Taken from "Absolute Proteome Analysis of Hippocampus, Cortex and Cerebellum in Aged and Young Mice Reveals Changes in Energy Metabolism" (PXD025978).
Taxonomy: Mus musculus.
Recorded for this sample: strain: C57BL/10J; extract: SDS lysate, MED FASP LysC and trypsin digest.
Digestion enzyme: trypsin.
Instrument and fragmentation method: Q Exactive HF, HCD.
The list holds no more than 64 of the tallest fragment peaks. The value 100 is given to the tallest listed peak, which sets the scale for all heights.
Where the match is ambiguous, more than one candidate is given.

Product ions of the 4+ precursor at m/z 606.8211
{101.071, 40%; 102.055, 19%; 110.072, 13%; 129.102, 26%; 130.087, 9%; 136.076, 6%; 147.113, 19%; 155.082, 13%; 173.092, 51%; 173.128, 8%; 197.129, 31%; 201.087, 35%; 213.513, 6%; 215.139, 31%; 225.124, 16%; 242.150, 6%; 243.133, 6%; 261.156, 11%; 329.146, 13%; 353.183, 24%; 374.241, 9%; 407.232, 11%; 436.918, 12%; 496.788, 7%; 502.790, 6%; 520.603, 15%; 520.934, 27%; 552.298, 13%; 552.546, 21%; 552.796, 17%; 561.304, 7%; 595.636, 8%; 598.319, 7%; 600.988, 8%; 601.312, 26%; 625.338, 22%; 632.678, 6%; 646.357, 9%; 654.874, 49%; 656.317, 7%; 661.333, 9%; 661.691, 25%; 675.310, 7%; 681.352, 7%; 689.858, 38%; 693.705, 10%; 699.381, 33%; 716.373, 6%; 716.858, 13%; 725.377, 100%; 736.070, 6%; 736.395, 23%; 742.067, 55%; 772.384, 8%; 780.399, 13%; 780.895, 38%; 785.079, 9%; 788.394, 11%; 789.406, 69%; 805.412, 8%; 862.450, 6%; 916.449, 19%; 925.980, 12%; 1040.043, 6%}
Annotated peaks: 147.113 (y1), 261.156 (y2), 374.241 (y3), 654.874 (y11²⁺), 436.918 (y11³⁺), 632.678 (y17³⁺), 661.691 (y18³⁺), 699.381 (y19³⁺), 742.067 (y20³⁺), 785.079 (y21³⁺), 201.087 (b2), 329.146 (b3), 129.102 (y1-H2O), 130.087 (y1-NH3), 780.399 (y7-H2O), 646.357 (y11-NH3²⁺), 1040.043 (y19-NH3²⁺), 805.412 (b15-NH3²⁺), 173.092 (a2), 101.071 (imm Q), 102.055 (imm E), 110.072 (imm H)
Assignment: AEQLSAARSSDLRLQTHADLNK
Estimated probability: 0.90
Modifications: none
Elemental formula: C100H170N34O36
Monoisotopic mass: 2423.2517 Da
Error: +1.5 ppm
Bond coverage: 9 of 21
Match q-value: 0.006
Organism: Mus musculus
Precursor neutral mass: 2423.255 Da